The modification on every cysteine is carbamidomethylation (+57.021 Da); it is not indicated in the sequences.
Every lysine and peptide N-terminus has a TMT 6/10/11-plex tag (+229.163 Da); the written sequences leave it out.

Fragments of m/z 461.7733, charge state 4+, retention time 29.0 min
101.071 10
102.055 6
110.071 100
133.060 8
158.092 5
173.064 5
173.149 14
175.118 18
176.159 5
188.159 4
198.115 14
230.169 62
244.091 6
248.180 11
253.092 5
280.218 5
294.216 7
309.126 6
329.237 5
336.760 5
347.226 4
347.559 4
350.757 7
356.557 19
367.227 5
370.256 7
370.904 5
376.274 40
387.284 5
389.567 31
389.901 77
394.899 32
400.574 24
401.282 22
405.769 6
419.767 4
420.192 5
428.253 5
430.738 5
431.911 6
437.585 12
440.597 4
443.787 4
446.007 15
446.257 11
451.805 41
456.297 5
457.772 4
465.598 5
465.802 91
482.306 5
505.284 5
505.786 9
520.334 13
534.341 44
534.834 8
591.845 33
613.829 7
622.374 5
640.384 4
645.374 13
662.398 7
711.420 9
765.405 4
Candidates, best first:
* KLTEHDQASK, probability 99%
Modified residues: only the fixed ones | Chemical formula: C72[13C]12H141N18[15N]3O24 | Precursor error: -7.1 ppm | Backbone bonds with an ion: 8 of 9 | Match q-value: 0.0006 | Protein: Nuclear mitotic apparatus protein 1 (Numa1, E9Q7G0) | Protein positions: 1539-1548 | Order not fixed by the main ion series: A8-S9
Labelled peaks: 101.071 = imm. Q | 102.055 = imm. E | 110.071 = imm. H | 230.169 = tag ion | 244.091 = int DQ | 253.092 = int HD | 294.216 = b1++ | 350.757 = b2++ | 356.557 = b5+++ | 376.274 = y1+ | 394.899 = b6+++ | 401.282 = b3++ | 437.585 = b7+++ | 465.802 = b4++ | 534.341 = y3+ | 591.845 = b6++ | 645.374 = y4-NH3+ | 662.398 = y4+

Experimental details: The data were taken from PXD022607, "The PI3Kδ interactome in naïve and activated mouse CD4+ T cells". The sample was obtained from Mus musculus. The protease here was trypsin. Acquisition details: instrument Q Exactive Plus, fragmentation HCD.